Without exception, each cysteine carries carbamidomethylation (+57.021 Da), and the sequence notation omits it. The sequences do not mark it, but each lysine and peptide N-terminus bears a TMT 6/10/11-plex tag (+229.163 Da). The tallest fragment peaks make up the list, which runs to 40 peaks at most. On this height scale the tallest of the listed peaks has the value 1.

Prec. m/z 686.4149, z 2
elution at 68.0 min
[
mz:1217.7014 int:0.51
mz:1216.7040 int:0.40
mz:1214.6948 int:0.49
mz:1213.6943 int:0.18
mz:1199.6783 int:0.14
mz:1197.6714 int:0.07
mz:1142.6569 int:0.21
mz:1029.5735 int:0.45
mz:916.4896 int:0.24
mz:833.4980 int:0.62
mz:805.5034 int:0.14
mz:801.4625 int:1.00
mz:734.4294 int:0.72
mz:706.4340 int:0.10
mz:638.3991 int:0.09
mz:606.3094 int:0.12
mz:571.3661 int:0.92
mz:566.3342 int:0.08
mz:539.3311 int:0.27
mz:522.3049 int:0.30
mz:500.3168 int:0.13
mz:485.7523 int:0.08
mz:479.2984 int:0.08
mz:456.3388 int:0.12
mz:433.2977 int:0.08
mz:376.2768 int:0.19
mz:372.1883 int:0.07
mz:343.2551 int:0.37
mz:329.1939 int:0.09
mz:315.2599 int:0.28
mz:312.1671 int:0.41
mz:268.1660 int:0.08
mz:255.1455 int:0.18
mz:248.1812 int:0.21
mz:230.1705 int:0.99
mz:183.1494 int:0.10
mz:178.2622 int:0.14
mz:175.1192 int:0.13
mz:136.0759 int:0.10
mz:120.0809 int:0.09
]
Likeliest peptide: LLDYVPIGPR, probability 99%
Modified residues: only the fixed ones
Calculated monoisotopic mass: 1370.8125 Da
Precursor error: +2.0 ppm
Share of listed intensity explained: 69%
Source protein: Vesicle-fusing ATPase (NSF, P18708)
Species: Cricetulus griseus
Observed mass: 1370.815 Da
Labelled peaks: 801.4625 = y7 | 230.1705 = intact tag | 571.3661 = b3 | 734.4294 = b4 | 833.4980 = b5 | 1029.5735 = y9 | 312.1671 = y3-NH3 | 343.2551 = b1 | 522.3049 = y5-NH3 | 315.2599 = a1 | 539.3311 = y5 | 916.4896 = y8 | 255.1455 = y2-NH3 | 805.5034 = a5 | 175.1192 = y1 | 456.3388 = b2 | 136.0759 = imm. Y | 706.4340 = a4 | 329.1939 = y3 | 638.3991 = y6 | 268.1660 = PIG internal

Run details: The sample is from Cricetulus griseus. The study compares the proteomes of antibody-producing Chinese hamster lung (CHL-YN) cells, antibody-producing CHO-K1 cells and Chinese hamster lung tissue. The aim is to find which features of the fast-growing CHL-YN host come from the tissue and which are unique to the cell line. Biological triplicates of each group were TMT10plex-labelled, pooled and fractionated into 24 fractions, so each run holds all groups. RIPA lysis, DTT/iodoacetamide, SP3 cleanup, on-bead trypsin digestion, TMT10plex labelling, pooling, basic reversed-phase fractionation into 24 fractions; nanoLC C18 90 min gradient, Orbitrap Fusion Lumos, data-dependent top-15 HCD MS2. Recorded for this sample: tmt channels: CHO-K1-IgG cells, CHL-YN-IgG cells, lung tissue (triplicates); fraction: 24. enzyme=trypsin. The spectra come from Orbitrap Fusion Lumos, and fragmentation was by HCD.